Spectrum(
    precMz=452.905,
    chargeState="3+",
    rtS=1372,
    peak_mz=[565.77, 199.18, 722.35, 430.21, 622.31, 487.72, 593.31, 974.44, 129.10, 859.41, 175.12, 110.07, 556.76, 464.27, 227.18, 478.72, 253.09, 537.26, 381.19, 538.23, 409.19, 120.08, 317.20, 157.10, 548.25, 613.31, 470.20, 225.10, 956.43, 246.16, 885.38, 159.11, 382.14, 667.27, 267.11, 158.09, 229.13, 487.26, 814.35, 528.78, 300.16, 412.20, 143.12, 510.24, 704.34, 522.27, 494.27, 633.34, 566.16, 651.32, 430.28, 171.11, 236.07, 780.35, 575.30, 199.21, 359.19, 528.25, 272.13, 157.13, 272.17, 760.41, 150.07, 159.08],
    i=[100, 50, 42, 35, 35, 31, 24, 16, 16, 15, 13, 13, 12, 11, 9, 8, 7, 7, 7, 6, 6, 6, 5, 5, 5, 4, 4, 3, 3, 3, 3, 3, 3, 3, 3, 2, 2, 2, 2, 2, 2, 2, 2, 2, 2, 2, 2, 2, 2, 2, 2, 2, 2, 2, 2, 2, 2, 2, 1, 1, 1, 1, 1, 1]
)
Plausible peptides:
#1 LLGVDHEEFAAR (confidence 99%)
Modified residues: none | Formula: C60H93N17O19 | Calculated monoisotopic mass: 1355.6834 Da | Explained intensity: 88% | Cleavages seen: 11 of 11 | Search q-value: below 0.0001 | Neutral mass: 1355.693 Da | Residues whose order the peaks leave open: none
Ions assigned:
- y1, 175.12
- y2, 246.16
- y3, 317.20
- y4, 464.27
- y5, 593.31
- y6, 722.35
- y7, 859.41
- y7^2+, 430.21
- y8, 974.44
- y8^2+, 487.72
- y9^2+, 537.26
- y10^2+, 565.77
- y11^2+, 622.31
- b2, 227.18
- y1-NH3, 158.09
- y2-NH3, 229.13
- y5-H2O, 575.30
- y6-H2O, 704.34
- y8-H2O, 956.43
- y8-H2O^2+, 478.72
- y9-H2O^2+, 528.25
- y10-H2O^2+, 556.76
- y11-H2O^2+, 613.31
- a2, 199.18
- internal-GV-CO, 129.10
- internal-LG-CO, 143.12
- internal-GV, 157.10
- internal-LG, 171.11
- internal-DH-CO, 225.10
- internal-DH, 253.09
- internal-HE, 267.11
- internal-GVD, 272.13
- internal-DHE, 382.14
- internal-GVDH, 409.19
- imm H, 110.07
- imm F, 120.08

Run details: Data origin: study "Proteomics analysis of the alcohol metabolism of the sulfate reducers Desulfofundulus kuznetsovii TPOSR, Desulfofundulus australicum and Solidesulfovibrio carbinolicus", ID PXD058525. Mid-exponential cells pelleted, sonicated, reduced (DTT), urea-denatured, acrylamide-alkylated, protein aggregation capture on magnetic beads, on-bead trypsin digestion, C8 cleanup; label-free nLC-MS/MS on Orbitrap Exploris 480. The sample: material: cells; genotype: wild type; treatment: electron donor: methanol; dose: 20 mM; medium: sulfate basal medium with cobalt and vitamin B12; time: mid-exponential phase. Proteins were cut into peptides with trypsin. Fragment spectra were generated by HCD and measured on Orbitrap Exploris 480.